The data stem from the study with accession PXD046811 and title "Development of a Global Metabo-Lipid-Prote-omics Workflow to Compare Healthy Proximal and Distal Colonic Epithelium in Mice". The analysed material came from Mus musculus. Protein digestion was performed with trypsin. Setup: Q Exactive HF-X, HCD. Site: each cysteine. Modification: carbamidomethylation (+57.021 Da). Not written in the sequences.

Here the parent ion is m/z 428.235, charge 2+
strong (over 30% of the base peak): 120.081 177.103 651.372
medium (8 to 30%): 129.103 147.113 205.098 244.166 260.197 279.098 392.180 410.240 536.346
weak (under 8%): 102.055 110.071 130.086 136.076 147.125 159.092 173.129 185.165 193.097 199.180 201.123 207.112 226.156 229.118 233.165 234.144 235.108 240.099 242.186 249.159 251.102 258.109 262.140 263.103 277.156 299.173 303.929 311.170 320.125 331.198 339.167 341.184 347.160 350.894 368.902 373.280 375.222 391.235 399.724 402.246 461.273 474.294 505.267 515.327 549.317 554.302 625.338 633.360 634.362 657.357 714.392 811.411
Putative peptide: GFDYLLK
Match confidence: confident
Also possible: none in contention
Elemental formula: C42H62N8O11; Intensity explained: 74%; Bond coverage: 6 of 6; Protein: Eukaryotic elongation factor 2 kinase (Eef2k, O08796); Residues: 596-602; Organism: Mus musculus; Observed mass: 854.455 Da; Order taken from the database: none
Annotated peaks: {"immonium F": 120.081, "y_1-18": 129.103, "y_1-17": 130.086, "immonium Y": 136.076, "y_1": 147.113, "a_2": 177.103, "b_2": 205.098, "int. FD-28": 235.108, "y_2-18": 242.186, "int. YL-28": 249.159, "int. DY-28": 251.102, "y_2": 260.197, "int. FD": 263.103, "int. YL": 277.156, "int. DY": 279.098, "b_3": 320.125, "y_3": 373.280, "int. DYL": 392.180, "y_6^2": 399.724, "int. DYLL": 505.267, "y_4": 536.346, "y_5-18": 633.360, "y_5": 651.372}